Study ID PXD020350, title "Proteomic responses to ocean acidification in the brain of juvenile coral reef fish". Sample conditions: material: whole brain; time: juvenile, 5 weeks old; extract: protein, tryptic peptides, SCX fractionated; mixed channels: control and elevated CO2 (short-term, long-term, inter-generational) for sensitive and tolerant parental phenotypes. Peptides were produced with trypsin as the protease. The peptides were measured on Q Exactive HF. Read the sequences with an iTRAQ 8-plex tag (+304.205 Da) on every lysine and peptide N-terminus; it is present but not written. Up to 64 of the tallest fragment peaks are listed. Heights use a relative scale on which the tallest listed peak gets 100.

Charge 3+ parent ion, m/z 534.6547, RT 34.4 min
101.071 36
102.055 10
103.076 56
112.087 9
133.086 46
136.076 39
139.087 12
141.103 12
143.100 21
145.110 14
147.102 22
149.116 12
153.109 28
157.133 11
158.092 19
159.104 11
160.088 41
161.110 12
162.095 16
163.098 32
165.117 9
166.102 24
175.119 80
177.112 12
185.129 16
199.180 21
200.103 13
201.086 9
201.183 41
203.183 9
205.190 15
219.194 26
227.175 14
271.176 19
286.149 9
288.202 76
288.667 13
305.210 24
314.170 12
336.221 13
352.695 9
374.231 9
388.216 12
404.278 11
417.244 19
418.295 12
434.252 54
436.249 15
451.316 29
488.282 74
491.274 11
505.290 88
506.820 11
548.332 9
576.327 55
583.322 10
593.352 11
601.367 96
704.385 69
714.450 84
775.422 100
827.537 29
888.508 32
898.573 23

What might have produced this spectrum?
  EAAQALLLAELR - high

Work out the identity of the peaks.
775.422  b5
601.367  y5
505.290  b2
714.450  y6
175.119  y1
288.202  y2
488.282  y4
704.385  b4
576.327  b3
434.252  b1
101.071  immonium Q
888.508  b6
827.537  y7
305.210  tag ion
898.573  y8
199.180  internal LL-CO
158.092  y1-NH3
417.244  y3
271.176  y2-NH3
185.129  internal AL
227.175  internal LL
200.103  internal AQ
314.170  internal LAE
157.133  internal AL-CO
102.055  immonium E
112.087  immonium R-NH3
201.086  internal AE
548.332  a3